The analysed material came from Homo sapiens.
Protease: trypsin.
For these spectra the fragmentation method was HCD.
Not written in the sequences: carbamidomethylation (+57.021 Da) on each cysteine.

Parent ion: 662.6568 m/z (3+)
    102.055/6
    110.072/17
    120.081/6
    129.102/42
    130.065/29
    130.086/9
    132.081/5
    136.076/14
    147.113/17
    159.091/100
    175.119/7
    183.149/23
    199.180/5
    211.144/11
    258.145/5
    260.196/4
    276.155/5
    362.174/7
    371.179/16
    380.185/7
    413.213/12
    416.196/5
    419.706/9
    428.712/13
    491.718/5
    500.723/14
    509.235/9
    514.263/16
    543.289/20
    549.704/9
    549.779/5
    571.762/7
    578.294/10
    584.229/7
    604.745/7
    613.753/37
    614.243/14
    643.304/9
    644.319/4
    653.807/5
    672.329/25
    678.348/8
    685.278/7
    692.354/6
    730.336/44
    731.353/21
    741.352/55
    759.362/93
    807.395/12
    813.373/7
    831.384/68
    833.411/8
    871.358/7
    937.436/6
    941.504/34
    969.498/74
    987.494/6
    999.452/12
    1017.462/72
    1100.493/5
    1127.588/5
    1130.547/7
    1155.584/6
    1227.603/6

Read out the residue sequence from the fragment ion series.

A precursor at m/z 662.6568 with charge 3+ means a neutral mass of 1984.949 Da.

y series (read from the C-terminus; start 19.018, water plus a proton):
y1 147.113: +128.095 = K
y2 276.155: +129.042 = E
y3 413.213: +137.058 = H
y4 514.263: +101.050 = T
y5 643.304: +129.041 = E
y6 730.336: +87.032 = S
y7 831.384: +101.048 = T
y8 1017.462: +186.078 = W
y9 1130.547: +113.085 = L/I
y10 1227.603: +97.056 = P
End of the y ladder to MH+: 758.35 = residues not identified by this step

b series from the N-terminal end, starting value H+ (1.007):
b? 543.289: +542.282 = residues not identified by this step
b? 672.329: +129.040 = E
b? 759.362: +87.033 = S
b? 969.498: +210.136 = maybe L/I + P; order not shown
b? 1155.584: +186.086 = W

Partial sequence: <542.282>ESPLWTSETHEK. L = Leu or Ile.

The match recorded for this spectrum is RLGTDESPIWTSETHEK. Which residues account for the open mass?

The gap of 542.282 is RLGTD, calculated 542.281.
Its calculated mass is 1984.949 Da, and the precursor gives 1984.949.

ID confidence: almost certain, 99%
Peak identities: imm. E (102.055), imm. H (110.072), y1-H2O (129.102), y1-NH3 (130.086), y1 (147.113), imm. W (159.091), internal-PI-CO (183.149), internal-PI (211.144), y2-H2O (258.145), y2 (276.155), b7-H2O^2 (371.179), b7^2 (380.185), y3 (413.213), y7^2 (416.196), b8-H2O^2 (419.706), b8^2 (428.712), y8-NH3^2 (500.723), y8^2 (509.235), y4 (514.263), b5 (543.289), b10^2 (578.294), y5 (643.304), b6 (672.329), y6 (730.336), b7-H2O (741.352), b7 (759.362), y7-H2O (813.373), y7 (831.384), a9 (941.504), b9 (969.498), y8-H2O (999.452), y8 (1017.462), a10 (1127.588), y9 (1130.547), b10 (1155.584), y10 (1227.603)